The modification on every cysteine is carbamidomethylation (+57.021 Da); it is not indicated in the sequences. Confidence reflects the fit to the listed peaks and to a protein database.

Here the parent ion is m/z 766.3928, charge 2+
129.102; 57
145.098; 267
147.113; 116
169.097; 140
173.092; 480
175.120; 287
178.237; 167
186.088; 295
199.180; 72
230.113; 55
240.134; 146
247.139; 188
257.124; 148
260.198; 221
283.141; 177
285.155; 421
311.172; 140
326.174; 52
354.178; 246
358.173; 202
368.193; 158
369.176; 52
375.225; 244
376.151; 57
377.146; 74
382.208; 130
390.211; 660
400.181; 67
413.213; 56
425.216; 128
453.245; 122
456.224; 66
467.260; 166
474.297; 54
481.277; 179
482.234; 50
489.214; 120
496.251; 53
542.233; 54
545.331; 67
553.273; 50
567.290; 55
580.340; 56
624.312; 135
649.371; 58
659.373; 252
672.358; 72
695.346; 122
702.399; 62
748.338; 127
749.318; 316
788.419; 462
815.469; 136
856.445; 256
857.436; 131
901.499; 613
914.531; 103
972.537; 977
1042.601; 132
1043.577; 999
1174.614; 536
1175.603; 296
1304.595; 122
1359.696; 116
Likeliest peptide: TAGQMAALENAVDIK (confidence 0.99)
Elemental formula: C64H110N18O23S
Calculated monoisotopic mass: 1530.7712 Da
Error: -0.1 ppm
Matched intensity: 54%
Observed mass: 1530.771 Da
Residues the ladder does not order: T1-A2
Ions assigned: 129.102 y1-H2O | 145.098 a2 | 147.113 y1 | 173.092 b2 | 186.088 int. GQ | 230.113 b3 | 257.124 int. AGQ | 260.198 y2 | 285.155 int. NAV | 358.173 b4 | 375.225 y3 | 400.181 int. NAVD | 474.297 y4 | 489.214 b5 | 545.331 y5 | 659.373 y6 | 788.419 y7 | 901.499 y8 | 972.537 y9 | 1043.577 y10 | 1174.614 y11 | 1359.696 y13

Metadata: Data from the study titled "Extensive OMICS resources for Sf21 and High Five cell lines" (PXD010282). Organisms in this study: Spodoptera frugiperda and Trichoplusia ni. Recorded for this sample: strain: High Five; material: cells; extract: tryptic peptides, high pH reversed-phase prefractionated; method: MaxQuant Andromeda peak list, HCD FTMS. Peptides were produced with trypsin as the protease. Peaks come from MaxQuant's processed lists, in which most multiply charged fragments are given as 1+.